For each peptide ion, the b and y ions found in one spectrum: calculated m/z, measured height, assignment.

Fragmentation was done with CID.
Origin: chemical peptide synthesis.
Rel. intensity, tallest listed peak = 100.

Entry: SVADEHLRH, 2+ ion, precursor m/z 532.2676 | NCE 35
BEGIN PEAKS
• 156.08/8 = y1
• 187.11/12 = b2
• 258.14/8 = b3
• 281.66/1 = y4++
• 312.18/19 = y2
• 346.19/11 = y5++
• 373.17/69 = b4
• 376.68/1 = b7++
• 403.70/8 = y6++
• 425.26/18 = y3
• 439.22/62 = y7++
• 454.73/12 = b8++
• 488.75/4 = y8++
• 502.21/6 = b5
• 562.32/19 = y4
• 639.27/10 = b6
• 691.36/100 = y5
• 752.36/11 = b7
• 806.39/36 = y6
• 877.43/21 = y7
• 908.46/43 = b8
END PEAKS

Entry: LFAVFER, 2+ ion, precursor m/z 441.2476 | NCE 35
BEGIN PEAKS
• 175.12/1 = y1
• 261.16/38 = b2
• 304.16/3 = y2
• 332.20/14 = b3
• 384.71/2 = y6++
• 431.27/12 = b4
• 451.23/25 = y3
• 550.30/20 = y4
• 578.33/1 = b5
• 621.34/100 = y5
• 707.38/1 = b6
• 768.40/5 = y6
END PEAKS

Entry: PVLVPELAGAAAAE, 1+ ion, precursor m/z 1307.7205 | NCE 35
BEGIN PEAKS
• 409.28/4 = b4
• 560.27/1 = y7
• 635.38/5 = b6
• 673.35/2 = y8
• 748.46/11 = b7
• 819.50/22 = b8
• 876.52/10 = b9
• 899.45/81 = y10
• 947.56/46 = b10
• 998.52/10 = y11
• 1018.59/71 = b11
• 1089.63/94 = b12
• 1111.60/3 = y12
• 1160.67/100 = b13
END PEAKS

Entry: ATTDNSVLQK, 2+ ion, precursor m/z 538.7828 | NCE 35
BEGIN PEAKS
• 173.09/10 = b2
• 388.26/4 = y3
• 389.17/23 = b4
• 452.74/100 = y8++
• 503.21/25 = b5
• 688.40/4 = y6
• 689.31/25 = b7
• 803.43/27 = y7
• 904.47/67 = y8
• 930.45/10 = b9
END PEAKS